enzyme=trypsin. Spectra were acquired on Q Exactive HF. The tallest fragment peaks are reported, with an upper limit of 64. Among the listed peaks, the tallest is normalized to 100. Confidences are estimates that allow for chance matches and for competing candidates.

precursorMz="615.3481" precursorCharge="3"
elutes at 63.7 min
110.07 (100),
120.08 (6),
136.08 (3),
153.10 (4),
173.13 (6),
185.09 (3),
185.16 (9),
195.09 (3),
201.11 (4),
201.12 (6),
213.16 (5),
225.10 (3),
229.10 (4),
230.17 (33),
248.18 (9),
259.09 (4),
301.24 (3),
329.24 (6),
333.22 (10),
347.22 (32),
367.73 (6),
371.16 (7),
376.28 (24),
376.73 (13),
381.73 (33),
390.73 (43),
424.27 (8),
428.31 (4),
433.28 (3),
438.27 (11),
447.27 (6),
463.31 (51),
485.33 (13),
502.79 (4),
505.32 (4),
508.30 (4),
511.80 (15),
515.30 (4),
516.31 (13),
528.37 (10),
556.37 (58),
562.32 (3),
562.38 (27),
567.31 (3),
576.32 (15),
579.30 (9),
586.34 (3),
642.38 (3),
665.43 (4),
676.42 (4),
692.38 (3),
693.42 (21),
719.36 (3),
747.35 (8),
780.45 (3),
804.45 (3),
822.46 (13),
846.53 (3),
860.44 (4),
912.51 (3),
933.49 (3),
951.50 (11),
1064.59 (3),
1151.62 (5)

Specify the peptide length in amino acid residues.
13 residues long.

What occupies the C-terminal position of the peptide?
K, lysine.

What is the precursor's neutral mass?
The m/z less the proton mass (1.00728), all multiplied by 3, is 1843.022 Da.

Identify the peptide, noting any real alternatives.
[+229.1629]-VVGAHSLEEMVSK[+229.1629] (confident, 99%)

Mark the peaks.
110.07 (immonium H), 556.37 (b4+), 463.31 (y2+), 390.73 (b6++), 381.73 (b6-H2O++), 230.17 (cleaved tag), 347.22 (b5++), 562.38 (y3+), 376.28 (y1+), 693.42 (b5+), 511.80 (b8++), 576.32 (b9++), 485.33 (b3+), 822.46 (y5+), 438.27 (b7-H2O++), 951.50 (y6+), 528.37 (a4+), 329.24 (b1+), 447.27 (b7++), 201.12 (internal SL), 173.13 (internal SL-CO), 1151.62 (b9+), 665.43 (a5+), 428.31 (b2+), 502.79 (b8-H2O++), 259.09 (internal EE), 301.24 (a1+), 567.31 (b9-H2O++), 780.45 (b6+), 933.49 (y6-H2O+), 804.45 (y5-H2O+), 1064.59 (y7+), 225.10 (internal HS)

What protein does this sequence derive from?
6-phosphogluconate dehydrogenase, decarboxylating (PGD, A0A9L0TPP8), residues 109 to 121.

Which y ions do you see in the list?
y1, y2, y3, y5, y6 and y7.

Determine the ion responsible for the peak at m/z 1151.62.
The annotation at m/z 1151.62 is b9+, which stands for the first 9 residues (VVGAHSLEE), charge 1+.

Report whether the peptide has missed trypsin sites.
Zero missed sites.